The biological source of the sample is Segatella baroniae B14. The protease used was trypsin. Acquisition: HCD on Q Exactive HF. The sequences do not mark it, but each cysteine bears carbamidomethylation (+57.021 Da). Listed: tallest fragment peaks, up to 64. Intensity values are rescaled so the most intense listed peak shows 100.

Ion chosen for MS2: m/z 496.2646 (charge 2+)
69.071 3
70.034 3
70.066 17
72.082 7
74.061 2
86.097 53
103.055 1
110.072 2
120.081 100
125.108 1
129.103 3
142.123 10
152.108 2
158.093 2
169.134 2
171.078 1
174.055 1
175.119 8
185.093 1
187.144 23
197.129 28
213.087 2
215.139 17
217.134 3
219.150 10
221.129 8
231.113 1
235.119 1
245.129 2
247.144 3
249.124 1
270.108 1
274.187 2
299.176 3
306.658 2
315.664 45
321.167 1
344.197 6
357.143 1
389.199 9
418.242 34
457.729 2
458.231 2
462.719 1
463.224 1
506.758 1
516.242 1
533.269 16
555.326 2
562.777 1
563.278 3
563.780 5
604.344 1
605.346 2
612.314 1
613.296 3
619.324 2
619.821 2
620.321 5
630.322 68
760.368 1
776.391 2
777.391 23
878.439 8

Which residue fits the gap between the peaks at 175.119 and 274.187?
Measured gap 99.068 versus residue mass 99.068: a match to valine (V).

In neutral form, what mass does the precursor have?
Evaluating 2 × (m/z − 1.00728) gives 990.515 Da.

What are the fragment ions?
y1 175.119 | y2 274.187 | y4 418.242 | y5 533.269 | y6 630.322 | y6++ 315.664 | y7 777.391 | y7++ 389.199 | y8 878.439 | b2 215.139 | y1-NH3 158.093 | y5-NH3 516.242 | y6-H2O 612.314 | y6-H2O++ 306.658 | y7-NH3 760.368 | b2-H2O 197.129 | b3-H2O 344.197 | b6-H2O 613.296 | a2 187.144 | int. PD-CO 185.093 | int. PD 213.087 | int. FP-CO 217.134 | int. TF-CO 221.129 | int. TF-H2O 231.113 | int. FP 245.129 | int. TF 249.124 | int. PDG 270.108 | int. PDGS 357.143 | imm P 70.066 | imm V 72.082 | imm T 74.061 | imm L/I 86.097 | imm F 120.081

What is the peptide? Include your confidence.
ITFPDGSVR
Certainty: 99%
Alternative assignments: n/a

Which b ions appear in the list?
b2.

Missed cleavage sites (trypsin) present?
None.

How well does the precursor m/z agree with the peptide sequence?
Theory gives m/z 496.2640; the error is then +1.2 ppm.